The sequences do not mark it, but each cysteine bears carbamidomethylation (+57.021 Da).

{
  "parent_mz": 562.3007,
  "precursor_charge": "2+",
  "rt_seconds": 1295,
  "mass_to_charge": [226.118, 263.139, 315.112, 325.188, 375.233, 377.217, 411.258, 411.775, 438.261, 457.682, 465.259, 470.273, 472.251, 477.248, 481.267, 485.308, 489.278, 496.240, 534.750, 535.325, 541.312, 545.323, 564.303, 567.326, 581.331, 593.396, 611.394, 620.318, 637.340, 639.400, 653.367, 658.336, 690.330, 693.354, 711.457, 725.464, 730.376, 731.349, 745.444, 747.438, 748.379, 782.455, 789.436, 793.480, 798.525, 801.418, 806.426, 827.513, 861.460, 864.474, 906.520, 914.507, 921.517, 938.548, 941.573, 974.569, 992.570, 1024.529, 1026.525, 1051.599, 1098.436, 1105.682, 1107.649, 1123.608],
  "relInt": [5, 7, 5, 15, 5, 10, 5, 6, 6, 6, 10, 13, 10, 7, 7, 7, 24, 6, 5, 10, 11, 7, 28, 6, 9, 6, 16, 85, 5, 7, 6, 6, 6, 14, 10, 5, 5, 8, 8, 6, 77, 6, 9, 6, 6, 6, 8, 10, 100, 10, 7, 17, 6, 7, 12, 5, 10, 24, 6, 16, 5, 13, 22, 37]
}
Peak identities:
| m/z | ion |
|---|---|
| 375.233 | y3 +SLR |
| 489.278 | y4 +N |
| 620.318 | y5 +M |
| 748.379 | y6 +Q |
| 861.460 | y7 +L |
| 1024.529 | y8 +Y |
| 263.139 | b2 +VY |
| 472.251 | y4-NH3 |
| 731.349 | b6-H2O |
Peptide call: VYLQMNSLR, almost certain, 99%
Modified residues: none
Molecular formula: C49H82N14O14S
Monoisotopic mass: 1122.5856 Da
Backbone bonds with an ion: 6 of 8
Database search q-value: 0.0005
Taxon: Homo sapiens
Precursor neutral mass: 1122.587 Da

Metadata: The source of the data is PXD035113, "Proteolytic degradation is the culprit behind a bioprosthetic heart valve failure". Organism of origin: Homo sapiens. Proteolytic enzyme: trypsin. Instrument = maXis.